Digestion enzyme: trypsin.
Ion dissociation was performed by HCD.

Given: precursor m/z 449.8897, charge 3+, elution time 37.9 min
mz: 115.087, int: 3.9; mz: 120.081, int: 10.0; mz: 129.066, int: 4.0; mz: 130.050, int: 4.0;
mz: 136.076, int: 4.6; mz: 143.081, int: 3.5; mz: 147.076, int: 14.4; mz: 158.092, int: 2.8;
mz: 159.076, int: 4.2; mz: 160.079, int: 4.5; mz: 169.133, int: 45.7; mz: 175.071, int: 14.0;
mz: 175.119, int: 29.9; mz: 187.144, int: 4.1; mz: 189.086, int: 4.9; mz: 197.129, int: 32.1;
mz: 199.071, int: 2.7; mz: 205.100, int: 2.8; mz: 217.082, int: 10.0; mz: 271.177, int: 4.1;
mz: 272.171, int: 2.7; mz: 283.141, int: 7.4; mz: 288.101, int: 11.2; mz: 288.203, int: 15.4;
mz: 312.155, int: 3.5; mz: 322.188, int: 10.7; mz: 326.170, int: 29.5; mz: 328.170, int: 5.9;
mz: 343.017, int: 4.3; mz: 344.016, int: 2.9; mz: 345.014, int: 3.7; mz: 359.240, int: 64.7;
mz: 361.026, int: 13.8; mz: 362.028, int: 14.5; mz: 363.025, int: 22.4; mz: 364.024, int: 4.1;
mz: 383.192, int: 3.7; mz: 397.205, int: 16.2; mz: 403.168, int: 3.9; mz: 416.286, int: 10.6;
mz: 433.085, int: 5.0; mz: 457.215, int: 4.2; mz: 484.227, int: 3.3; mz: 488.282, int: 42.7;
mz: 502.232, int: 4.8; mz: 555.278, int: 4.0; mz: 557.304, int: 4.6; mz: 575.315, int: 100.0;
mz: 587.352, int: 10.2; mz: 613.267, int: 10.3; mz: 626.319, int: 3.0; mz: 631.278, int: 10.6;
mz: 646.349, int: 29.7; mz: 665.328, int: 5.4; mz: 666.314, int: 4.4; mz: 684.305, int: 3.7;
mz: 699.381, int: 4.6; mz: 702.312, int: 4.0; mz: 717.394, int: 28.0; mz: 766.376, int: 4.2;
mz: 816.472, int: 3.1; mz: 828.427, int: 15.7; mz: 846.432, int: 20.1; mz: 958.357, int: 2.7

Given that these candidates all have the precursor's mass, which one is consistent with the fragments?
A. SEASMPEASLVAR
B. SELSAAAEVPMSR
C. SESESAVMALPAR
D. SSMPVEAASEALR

Which one? D, SSMPVEAASEALR. b and y ions matched: 2 for A, 2 for B, 2 for C and 13 for D.

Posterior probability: 0.99
Interpreted peaks: y1 (175.119), y2 (288.203), y3 (359.240), y4 (488.282), y5 (575.315), y6 (646.349), y7 (717.394), y8 (846.432), b2 (175.071), b4 (403.168), b5 (502.232), b6 (631.278), b7 (702.312), y1-NH3 (158.092), y2-NH3 (271.177), y5-H2O (557.304), y7-H2O (699.381), y8-H2O (828.427), b3-H2O (288.101), b5-H2O (484.227), b6-H2O (613.267), b7-H2O (684.305), a2 (147.076), AA-CO internal (115.087), AA internal (143.081), AS internal (159.076), PV-CO internal (169.133), SE-CO internal (189.086), PV internal (197.129), SE-H2O internal (199.071), SE internal (217.082), PVE internal (326.170), MPV internal (328.170), PVEA internal (397.205), PVEAAS internal (555.278)